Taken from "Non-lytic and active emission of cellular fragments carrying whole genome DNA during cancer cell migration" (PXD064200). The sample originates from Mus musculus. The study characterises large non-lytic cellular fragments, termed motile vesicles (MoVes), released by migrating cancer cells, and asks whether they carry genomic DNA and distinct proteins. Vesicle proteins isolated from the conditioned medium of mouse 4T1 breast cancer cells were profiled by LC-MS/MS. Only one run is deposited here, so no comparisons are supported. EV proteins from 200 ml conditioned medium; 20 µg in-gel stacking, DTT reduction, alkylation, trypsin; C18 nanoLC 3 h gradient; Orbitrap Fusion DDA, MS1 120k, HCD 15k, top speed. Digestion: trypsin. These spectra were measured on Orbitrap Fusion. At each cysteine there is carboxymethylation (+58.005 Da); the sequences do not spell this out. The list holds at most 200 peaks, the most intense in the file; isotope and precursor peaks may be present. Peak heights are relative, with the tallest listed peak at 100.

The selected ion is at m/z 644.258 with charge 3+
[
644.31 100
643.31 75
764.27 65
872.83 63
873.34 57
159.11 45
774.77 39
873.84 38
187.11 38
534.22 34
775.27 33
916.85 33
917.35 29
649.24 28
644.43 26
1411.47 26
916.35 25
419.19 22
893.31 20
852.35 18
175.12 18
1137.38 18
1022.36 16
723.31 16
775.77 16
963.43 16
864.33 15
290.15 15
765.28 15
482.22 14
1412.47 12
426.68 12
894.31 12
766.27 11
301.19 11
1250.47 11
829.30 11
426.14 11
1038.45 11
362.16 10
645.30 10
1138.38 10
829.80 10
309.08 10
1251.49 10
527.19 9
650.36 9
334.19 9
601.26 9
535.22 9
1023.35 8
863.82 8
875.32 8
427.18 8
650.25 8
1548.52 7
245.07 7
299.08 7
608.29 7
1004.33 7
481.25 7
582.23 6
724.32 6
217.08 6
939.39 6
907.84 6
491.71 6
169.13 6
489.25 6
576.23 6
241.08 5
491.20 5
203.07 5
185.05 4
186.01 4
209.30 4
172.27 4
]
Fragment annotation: 175.12 (y1); 290.15 (y2); 419.19 (y3); 534.22 (y4); 649.24 (y5); 764.27 (y6); 893.31 (y7); 1022.36 (y8); 1137.38 (y9); 1250.47 (y10); 1411.47 (y11); 1548.52 (y12); 774.77 (y12++); 872.83 (y14++); 916.35 (y15++); 187.11 (b2); 1038.45 (b9); 875.32 (y7-H2O); 1004.33 (y8-H2O); 766.27 (y12-NH3++); 863.82 (y14-H2O++); 864.33 (y14-NH3++); 907.84 (y15-NH3++); 159.11 (a2); 217.08 (internal DE-CO); 245.07 (internal DE); 299.08 (internal HC); 334.19 (internal PVH); 527.19 (internal HCLD); 723.31 (internal PVHCLD); 535.22 (y4 isotope); 650.25 (y5 isotope); 724.32 (internal PVHCLD isotope); 765.28 (y6 isotope); 775.27 (y12++ isotope); 775.77 (y12++ 2nd isotope); 873.34 (y14++ isotope); 873.84 (y14++ 2nd isotope); 894.31 (y7 isotope); 916.85 (y15++ isotope); 917.35 (y15++ 2nd isotope); 1138.38 (y9 isotope); 1412.47 (y11 isotope)
First choice: VSPVHCLDEEDDDEDR
Assignment confidence: 0.99
Runners-up: none
Elemental formula: C76H115N21O36S
Calculated mass: 1929.7534 Da
Backbone bonds with an ion: 14 of 15
Source protein: Collagen alpha-1(XVIII) chain (Col18a1, P39061)
Observed mass: 1929.752 Da
Residues the ladder does not order: P3-V4